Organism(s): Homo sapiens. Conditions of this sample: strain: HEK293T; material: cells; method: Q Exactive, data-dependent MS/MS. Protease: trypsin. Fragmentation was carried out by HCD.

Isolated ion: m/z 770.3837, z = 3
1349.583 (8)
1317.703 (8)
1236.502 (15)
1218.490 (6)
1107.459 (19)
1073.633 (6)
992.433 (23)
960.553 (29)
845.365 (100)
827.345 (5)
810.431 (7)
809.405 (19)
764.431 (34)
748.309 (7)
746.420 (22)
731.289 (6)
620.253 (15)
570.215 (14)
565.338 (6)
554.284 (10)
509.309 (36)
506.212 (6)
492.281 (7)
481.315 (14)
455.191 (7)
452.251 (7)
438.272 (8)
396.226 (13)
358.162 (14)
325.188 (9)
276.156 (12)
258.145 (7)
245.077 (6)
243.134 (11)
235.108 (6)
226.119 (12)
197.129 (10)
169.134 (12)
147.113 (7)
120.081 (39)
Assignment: APLNIPGTPVLEDFPQNDDEK 0.99
Calculated monoisotopic mass: 2308.1223 Da
Error: +3.0 ppm
Matched intensity: 94%
Cleavages seen: 13 of 20
Neutral mass: 2308.129 Da
Ion assignments: 120.081 (imm. F), 147.113 (y1), 169.134 (PV-28 internal), 197.129 (PV internal), 226.119 (PQ internal), 243.134 (LE internal), 245.077 (ED internal), 258.145 (y2-18), 276.156 (y2), 325.188 (PLN internal), 358.162 (LED internal), 396.226 (b4), 438.272 (PLNI internal), 452.251 (PGTPV internal), 455.191 (PQND internal), 481.315 (a5), 492.281 (b5-17), 506.212 (y4), 509.309 (b5), 554.284 (PVLED internal), 565.338 (PGTPVL internal), 570.215 (PQNDD internal), 620.253 (y5), 731.289 (y6-17), 746.420 (b8-18), 748.309 (y6), 764.431 (b8), 845.365 (y7), 960.553 (b10), 992.433 (y8), 1073.633 (b11), 1107.459 (y9), 1218.490 (y10-18), 1236.502 (y10), 1317.703 (b13), 1349.583 (y11)